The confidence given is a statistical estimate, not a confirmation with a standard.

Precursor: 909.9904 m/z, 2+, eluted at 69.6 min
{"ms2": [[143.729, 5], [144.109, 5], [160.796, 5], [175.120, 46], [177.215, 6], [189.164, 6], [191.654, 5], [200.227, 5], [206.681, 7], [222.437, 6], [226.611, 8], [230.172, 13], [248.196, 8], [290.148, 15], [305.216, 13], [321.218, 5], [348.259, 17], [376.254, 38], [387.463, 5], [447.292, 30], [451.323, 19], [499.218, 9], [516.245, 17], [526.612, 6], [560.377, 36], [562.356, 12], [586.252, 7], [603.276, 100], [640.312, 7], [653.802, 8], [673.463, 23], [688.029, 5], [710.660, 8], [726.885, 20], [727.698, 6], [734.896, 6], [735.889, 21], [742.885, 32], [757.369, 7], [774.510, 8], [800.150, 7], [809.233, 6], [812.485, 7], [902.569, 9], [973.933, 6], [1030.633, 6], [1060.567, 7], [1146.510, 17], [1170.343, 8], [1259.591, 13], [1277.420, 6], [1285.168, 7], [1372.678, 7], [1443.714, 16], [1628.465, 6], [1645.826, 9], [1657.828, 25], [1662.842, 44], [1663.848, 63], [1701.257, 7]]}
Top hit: (+304.21)-AALLTQQADSPEDR - firm, 99%
Modifications: a TMTpro tag on the N-terminus; Formula: C70[13C]7H128N20[15N]2O28; Explained intensity: 49%; Bond coverage: 11 of 13; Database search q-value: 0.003; From protein: Zinc phosphodiesterase ELAC protein 2 (Elac2, Q80Y81); Order not fixed by the main ion series: A8-D9, P11-E12
Peaks accounted for: y1 at 175.120, y2 at 290.148, tag ion at 305.216, a1 at 348.259, b1 at 376.254, b2 at 447.292, y4-NH3 at 499.218, y4 at 516.245, b3 at 560.377, y5-NH3 at 586.252, y5 at 603.276, b4 at 673.463, b5 at 774.510, b6 at 902.569, b7 at 1030.633, y10 at 1146.510, y11 at 1259.591, y12 at 1372.678, y13 at 1443.714

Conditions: Taxon: Mus musculus. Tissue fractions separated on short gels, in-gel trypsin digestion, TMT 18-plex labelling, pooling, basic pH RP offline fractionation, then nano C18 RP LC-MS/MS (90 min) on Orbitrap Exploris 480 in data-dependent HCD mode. Conditions of this sample: run type: fraction series; material: cerebellum; fraction: 64. Proteins were cut into peptides with trypsin. Data were collected with HCD fragmentation on Orbitrap Exploris 480.